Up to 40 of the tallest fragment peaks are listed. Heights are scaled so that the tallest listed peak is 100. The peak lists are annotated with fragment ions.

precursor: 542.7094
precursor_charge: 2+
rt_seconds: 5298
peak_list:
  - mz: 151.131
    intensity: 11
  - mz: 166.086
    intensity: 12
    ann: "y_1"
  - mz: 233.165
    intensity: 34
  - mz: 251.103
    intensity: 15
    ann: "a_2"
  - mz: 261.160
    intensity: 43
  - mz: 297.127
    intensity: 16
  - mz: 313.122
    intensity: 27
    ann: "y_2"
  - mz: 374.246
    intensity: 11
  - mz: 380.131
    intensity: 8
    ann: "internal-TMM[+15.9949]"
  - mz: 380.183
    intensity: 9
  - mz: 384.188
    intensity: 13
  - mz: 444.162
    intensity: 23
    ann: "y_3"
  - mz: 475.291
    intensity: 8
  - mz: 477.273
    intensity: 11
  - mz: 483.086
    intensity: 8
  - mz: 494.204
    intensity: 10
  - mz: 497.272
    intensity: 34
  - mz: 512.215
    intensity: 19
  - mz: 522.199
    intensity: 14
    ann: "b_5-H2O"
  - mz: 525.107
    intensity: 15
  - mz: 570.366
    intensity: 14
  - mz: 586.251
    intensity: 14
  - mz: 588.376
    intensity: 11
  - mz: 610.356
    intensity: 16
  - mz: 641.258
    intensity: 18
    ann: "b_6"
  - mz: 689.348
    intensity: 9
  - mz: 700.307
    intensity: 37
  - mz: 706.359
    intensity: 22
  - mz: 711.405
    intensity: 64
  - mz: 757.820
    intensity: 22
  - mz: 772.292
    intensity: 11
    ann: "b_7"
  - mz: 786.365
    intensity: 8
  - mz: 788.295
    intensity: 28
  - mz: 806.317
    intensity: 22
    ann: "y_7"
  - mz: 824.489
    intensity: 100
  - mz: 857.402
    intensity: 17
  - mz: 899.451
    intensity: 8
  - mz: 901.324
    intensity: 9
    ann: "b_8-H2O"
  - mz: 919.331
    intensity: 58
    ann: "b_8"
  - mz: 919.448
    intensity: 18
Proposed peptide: DYGGFTMM[+15.9949]F [55%]; alternatively DYGGFTM[+15.9949]MF [40%]
The peaks do not settle the modification site.
From protein: Heterogeneous nuclear ribonucleoprotein K (HNRNPK, P61978)
Protein positions: 235-243
Precursor neutral mass: 1083.404 Da
Probable co-eluting peptide: FLITILDHL (2+, m/z 542.82): 261.160 [b_2], 374.246 [b_3], 384.188 [y_3], 475.291 [b_4], 497.272 [y_4], 588.376 [b_5], 610.356 [y_5], 711.405 [y_6], 824.489 [y_7]

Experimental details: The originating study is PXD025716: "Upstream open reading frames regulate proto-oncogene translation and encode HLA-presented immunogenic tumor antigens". The biological source of the sample is Homo sapiens. Sample conditions: material: CD34-enriched hematopoietic progenitor cells from mobilized blood; clinical group: benign (no hematological malignancy); extract: HLA class I peptides (W6/32 immunoaffinity); method: nano-LC-MS/MS, Orbitrap Fusion Lumos, CID, positive. The peptides were not produced by a protease digestion step. The peptide ions were fragmented by CID.